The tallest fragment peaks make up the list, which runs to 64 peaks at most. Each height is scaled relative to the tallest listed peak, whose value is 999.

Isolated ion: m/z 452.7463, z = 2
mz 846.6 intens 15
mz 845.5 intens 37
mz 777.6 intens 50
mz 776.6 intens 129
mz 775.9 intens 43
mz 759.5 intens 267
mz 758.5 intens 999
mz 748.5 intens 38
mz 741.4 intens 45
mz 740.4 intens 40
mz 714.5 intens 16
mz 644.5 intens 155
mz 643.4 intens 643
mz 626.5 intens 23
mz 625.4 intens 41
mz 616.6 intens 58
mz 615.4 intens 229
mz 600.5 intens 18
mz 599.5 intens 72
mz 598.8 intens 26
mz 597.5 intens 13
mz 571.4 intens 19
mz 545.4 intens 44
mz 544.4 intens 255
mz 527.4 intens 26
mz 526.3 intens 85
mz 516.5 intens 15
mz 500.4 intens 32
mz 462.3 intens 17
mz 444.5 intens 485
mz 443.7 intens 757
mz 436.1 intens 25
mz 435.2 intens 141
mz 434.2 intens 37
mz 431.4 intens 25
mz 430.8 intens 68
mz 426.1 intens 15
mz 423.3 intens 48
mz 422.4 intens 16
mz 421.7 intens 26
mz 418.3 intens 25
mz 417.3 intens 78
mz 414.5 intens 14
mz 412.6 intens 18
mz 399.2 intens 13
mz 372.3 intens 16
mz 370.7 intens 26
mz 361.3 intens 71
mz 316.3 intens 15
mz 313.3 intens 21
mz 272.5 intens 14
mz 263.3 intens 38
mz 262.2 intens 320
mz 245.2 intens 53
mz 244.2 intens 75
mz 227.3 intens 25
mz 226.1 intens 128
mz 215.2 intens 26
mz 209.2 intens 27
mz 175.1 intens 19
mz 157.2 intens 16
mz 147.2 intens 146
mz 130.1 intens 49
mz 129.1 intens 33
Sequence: RGGTATVDK (firm)
Modifications: none | Chemical formula: C36H65N13O14 | Calculated mass: 903.4774 Da | Matched intensity: 67% | Cleavages seen: 5 of 8 | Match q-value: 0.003 | Order not fixed by the main ion series: G2-T4, A5-T6
Assignments: 758.5 is b8, 443.7 is prec-18^2, 643.4 is b7, 262.2 is y2, 759.5 is b8+i, 544.4 is b6, 615.4 is a7, 644.5 is b7+i, 147.2 is y1, 526.3 is b6-18, 244.2 is y2-18, 361.3 is y3, 130.1 is y1-17, 741.4 is b8-17, 545.4 is b6+i, 625.4 is b7-18, 740.4 is b8-18, 748.5 is y8, 372.3 is b4

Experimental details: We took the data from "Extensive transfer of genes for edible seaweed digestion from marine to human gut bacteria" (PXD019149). Organism(s): Bacteroides thetaiotaomicron. Cells harvested in mid-exponential phase; soluble proteome by sonication, then SDS-PAGE with 10 gel slices and trypsin digestion; nano-UPLC C18 reversed-phase on LTQ-Orbitrap. Conditions of this sample: strain: 3731. Cleaved with trypsin. Data were collected with CID fragmentation on LTQ Orbitrap Classic. Fragment m/z values are accurate only to about 0.5.